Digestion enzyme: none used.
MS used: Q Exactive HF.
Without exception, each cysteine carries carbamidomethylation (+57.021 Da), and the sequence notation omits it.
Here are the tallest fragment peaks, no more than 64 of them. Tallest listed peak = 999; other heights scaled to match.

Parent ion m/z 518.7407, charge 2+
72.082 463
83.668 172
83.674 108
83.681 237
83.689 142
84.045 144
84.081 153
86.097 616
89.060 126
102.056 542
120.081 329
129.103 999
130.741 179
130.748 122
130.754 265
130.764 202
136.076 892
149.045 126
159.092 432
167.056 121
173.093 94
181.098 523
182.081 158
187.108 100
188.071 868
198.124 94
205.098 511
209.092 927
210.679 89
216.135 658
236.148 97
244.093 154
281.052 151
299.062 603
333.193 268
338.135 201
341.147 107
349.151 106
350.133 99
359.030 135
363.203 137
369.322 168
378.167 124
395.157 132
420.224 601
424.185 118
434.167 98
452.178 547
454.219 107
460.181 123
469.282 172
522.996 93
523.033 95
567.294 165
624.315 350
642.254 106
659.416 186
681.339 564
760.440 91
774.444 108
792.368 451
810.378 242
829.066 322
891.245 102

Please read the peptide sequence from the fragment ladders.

Given a precursor m/z of 518.7407 and a charge of 2+, the neutral mass equals 1035.467 Da.

y-ion ladder, read starting at the C-terminus, from H2O plus a proton (19.018):
y1 205.098: +186.080 = W
y2 333.193: +128.095 = K
y3 420.224: +87.031 = S
y4 567.294: +147.070 = F
y5 624.315: +57.021 = G
y6 681.339: +57.024 = G
y7 810.378: +129.039 = E
From the last y ion to the intact peptide (MH+): 226.10 = perhaps E + P (order unknown)

Together the steps give <226.10>EGGFSKW, with each open stretch written as its mass.

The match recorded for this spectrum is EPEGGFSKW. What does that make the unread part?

226.10 = EP (calculated 226.095)
Its calculated mass is 1035.466 Da, and the precursor gives 1035.467.

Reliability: 99%
Annotated peaks: {"84.045": "immonium E-H2O", "84.081": "immonium K-NH3", "102.056": "a1", "120.081": "immonium F", "159.092": "immonium W", "205.098": "y1", "209.092": "b2-H2O", "244.093": "internal EGG", "333.193": "y2", "338.135": "b3-H2O", "341.147": "internal PEGG", "349.151": "internal GGFS", "363.203": "internal FSK", "395.157": "b4-H2O", "420.224": "y3", "452.178": "b5-H2O", "454.219": "y8(2+)", "567.294": "y4", "624.315": "y5", "681.339": "y6", "792.368": "y7-H2O", "810.378": "y7"}